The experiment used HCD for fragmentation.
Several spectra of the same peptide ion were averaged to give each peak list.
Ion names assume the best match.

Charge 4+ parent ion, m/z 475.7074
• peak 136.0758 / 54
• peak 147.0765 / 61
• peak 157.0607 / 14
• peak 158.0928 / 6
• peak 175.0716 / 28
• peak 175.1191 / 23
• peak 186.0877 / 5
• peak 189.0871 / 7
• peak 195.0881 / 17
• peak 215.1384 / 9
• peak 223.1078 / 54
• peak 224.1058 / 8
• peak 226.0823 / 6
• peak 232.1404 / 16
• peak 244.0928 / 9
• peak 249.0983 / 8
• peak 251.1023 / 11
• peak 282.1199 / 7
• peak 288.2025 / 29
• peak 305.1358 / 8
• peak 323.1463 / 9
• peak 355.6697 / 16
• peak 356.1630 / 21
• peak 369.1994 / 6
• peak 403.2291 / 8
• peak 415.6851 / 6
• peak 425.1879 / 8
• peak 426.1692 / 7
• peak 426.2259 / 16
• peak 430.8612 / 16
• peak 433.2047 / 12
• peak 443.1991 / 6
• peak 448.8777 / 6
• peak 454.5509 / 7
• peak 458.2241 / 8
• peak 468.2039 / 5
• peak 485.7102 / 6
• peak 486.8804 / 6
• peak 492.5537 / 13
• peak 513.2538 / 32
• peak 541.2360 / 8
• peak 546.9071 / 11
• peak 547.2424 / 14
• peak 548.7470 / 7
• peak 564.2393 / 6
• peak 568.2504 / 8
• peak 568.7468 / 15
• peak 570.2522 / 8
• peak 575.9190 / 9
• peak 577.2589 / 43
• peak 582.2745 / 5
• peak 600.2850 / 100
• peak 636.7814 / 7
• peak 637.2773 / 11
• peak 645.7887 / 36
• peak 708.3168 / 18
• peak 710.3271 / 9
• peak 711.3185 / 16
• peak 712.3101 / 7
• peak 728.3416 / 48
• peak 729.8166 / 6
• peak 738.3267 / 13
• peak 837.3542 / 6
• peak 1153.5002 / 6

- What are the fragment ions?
  m/z 175.1191: y1
m/z 232.1404: y2
m/z 369.1994: y3
m/z 513.2538: y5
m/z 600.2850: y6
m/z 728.3416: y7
m/z 433.2047: y8++
m/z 548.7470: y11++
m/z 1153.5002: y12
m/z 577.2589: y12++
m/z 645.7887: y13++
m/z 430.8612: y13+++
m/z 738.3267: y15++
m/z 492.5537: y15+++
m/z 546.9071: y16+++
m/z 175.0716: b2
m/z 158.0928: y1-NH3
m/z 582.2745: y6-H2O
m/z 710.3271: y7-H2O
m/z 711.3185: y7-NH3
m/z 355.6697: y7-H2O++
m/z 356.1630: y7-NH3++
m/z 468.2039: y9-NH3++
m/z 568.2504: y12-H2O++
m/z 568.7468: y12-NH3++
m/z 636.7814: y13-H2O++
m/z 637.2773: y13-NH3++
m/z 729.8166: y15-NH3++
m/z 157.0607: b2-H2O
m/z 244.0928: b3-H2O
m/z 147.0765: a2
m/z 186.0877: int. GQ
m/z 195.0881: int. HG
m/z 223.1078: int. SY-CO
m/z 251.1023: int. SY
m/z 282.1199: int. HGS
m/z 323.1463: int. GQH
m/z 136.0758: imm(Y)
m/z 547.2424: y16+++ M+1
m/z 712.3101: y7-NH3 M+1

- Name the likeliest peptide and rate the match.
  SSSYGQHGSGSHQSSGHGR
Conf.: 0.99

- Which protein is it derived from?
  Hornerin (HRNR, Q86YZ3), residues 749 to 767.